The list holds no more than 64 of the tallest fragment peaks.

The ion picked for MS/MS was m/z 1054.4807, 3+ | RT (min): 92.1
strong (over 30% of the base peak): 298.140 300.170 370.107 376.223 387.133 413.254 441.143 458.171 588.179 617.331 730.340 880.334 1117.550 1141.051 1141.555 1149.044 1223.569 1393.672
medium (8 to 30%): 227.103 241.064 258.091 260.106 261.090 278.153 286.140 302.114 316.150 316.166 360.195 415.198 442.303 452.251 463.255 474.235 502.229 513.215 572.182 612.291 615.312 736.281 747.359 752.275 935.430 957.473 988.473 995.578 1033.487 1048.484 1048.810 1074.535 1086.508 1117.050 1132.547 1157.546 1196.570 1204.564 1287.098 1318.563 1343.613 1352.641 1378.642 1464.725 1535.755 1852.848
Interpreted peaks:
ion	m/z
y_2	278.15
y_8	957.47
y_9	1086.51
y_10	1223.57
y_10(2+)	612.29
y_12	1393.67
y_13	1464.73
y_14	1535.76
y_17	1852.85
y_21(2+)	1141.05
b_2	258.09
b_3	387.13
b_4	458.17
b_6	752.28
b_7	880.33
y_21-17(2+)	1132.55
y_22-17(2+)	1196.57
y_24-17(2+)	1343.61
y_25-18(2+)	1378.64
internal-PEA	298.14
internal-PAF	316.17
y_21(2+)+i	1141.56
Assignment: C(cam)PEAM(ox)FQPAFLGMEAAGIHETTYNSIMK with an M+1 precursor [strong]
Modified residues: carbamidomethylation on C1 and oxidation on M5; Share of listed intensity explained: 38%; Bonds covered: 13 of 27; Neutral mass: 3160.420 Da (M+1 peak); Order taken from the database: C1-P2, M5-F6, P8-L11, G12-E14, G17-I18, T21-I26, M27-K28

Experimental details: The sample originates from Porites lobata. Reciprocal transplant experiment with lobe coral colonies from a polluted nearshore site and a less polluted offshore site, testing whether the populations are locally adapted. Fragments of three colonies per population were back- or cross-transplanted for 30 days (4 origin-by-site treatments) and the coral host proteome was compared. Recorded for this sample: material: coral fragment; extract: host S9 post-mitochondrial protein fraction, tryptic digest. The peptides come from proteins digested with trypsin. The fragmentation method was HCD, and the measurements were made on Q Exactive.